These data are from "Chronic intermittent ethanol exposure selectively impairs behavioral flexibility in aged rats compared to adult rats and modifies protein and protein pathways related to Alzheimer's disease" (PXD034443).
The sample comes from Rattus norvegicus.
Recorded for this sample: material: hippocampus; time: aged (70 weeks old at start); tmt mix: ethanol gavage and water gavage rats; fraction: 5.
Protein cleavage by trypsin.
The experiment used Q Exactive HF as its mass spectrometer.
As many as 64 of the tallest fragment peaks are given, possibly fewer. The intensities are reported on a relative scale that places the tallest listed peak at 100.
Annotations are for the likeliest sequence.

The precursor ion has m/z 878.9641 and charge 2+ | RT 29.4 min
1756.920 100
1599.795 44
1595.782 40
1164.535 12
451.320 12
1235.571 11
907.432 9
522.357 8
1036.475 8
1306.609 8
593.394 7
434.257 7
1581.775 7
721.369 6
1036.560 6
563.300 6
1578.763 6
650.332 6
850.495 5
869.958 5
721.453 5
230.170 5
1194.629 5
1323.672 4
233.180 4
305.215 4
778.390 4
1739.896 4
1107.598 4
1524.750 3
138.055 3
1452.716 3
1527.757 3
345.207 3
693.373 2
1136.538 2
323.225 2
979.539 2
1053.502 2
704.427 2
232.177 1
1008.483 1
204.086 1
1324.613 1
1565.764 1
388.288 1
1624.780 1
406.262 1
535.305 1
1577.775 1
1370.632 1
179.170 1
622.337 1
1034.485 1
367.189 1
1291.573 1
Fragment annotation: p (1756.920), b(8) (1164.535), y(1) (451.320), b(9) (1235.571), b(6) (907.432), y(2) (522.357), b(7) (1036.475), b(10) (1306.609), y(3) (593.394), b(1) (434.257), b(4) (721.369), y(7) (1036.560), b(2) (563.300), b(3) (650.332), y(5) (850.495), p-H2O++ (869.958), y(4) (721.453), y(9) (1194.629), y(10) (1323.672), intact tag (305.215), b(5) (778.390), y(8) (1107.598), a(4) (693.373), a(8) (1136.538), y(6) (979.539), y(4)-NH3 (704.427), a(7) (1008.483), a(1) (406.262), a(2) (535.305), a(3) (622.337)
Top candidate: [TMTpro]-EESAGEEQAAK[TMTpro] [99%]
Modified residues: a TMTpro tag on the N-terminus and a TMTpro tag on K11
Monoisotopic mass: 1755.9136 Da
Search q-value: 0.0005
Order taken from the database: none